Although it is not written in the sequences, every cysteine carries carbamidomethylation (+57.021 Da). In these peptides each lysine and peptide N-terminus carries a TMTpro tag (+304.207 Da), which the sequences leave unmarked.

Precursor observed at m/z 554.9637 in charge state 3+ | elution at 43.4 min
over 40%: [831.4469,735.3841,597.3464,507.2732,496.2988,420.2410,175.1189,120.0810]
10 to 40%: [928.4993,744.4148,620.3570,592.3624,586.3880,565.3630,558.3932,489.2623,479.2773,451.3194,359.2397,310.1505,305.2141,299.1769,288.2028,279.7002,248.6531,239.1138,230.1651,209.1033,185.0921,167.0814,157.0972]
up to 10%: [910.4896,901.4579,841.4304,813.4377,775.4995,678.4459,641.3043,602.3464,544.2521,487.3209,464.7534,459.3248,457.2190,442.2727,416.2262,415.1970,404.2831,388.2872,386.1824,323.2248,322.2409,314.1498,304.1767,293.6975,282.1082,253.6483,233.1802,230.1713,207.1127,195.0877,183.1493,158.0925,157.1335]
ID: DSLDPSFTHALR
How sure: near certain, 99%
Close rivals: none close
Mods: only the fixed ones
Chemical formula: C67[13C]7H116N18[15N]2O23
Share of listed intensity explained: 81%
Taxon: Rattus norvegicus
Residues whose order the peaks leave open: none
Marked peaks:
mz,ion
120.0810,immonium F
157.0972,internal PS-CO
158.0925,y1-NH3+
167.0814,internal PS-H2O
175.1189,y1+
185.0921,internal PS
209.1033,internal HA
239.1138,internal TH
248.6531,y4++
288.2028,y2+
299.1769,y5++
305.2141,cleaved tag
310.1505,internal THA
359.2397,y3+
386.1824,internal FTH
416.2262,y7++
420.2410,b1+
457.2190,internal FTHA
464.7534,y8++
479.2773,a2+
489.2623,b2-H2O+
496.2988,y4+
507.2732,b2+
592.3624,a3+
597.3464,y5+
602.3464,b3-H2O+
620.3570,b3+
641.3043,internal PSFTHA
735.3841,b4+
744.4148,y6+
813.4377,y7-H2O+
831.4469,y7+
901.4579,b6-H2O+
910.4896,y8-H2O+
928.4993,y8+

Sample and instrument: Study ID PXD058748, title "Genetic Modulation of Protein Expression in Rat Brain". The biological source of the sample is Rattus norvegicus. Recorded for this sample: material: whole brain. Digestion of the proteins employed trypsin. Tandem mass spectra were obtained on Orbitrap Fusion by means of HCD fragmentation.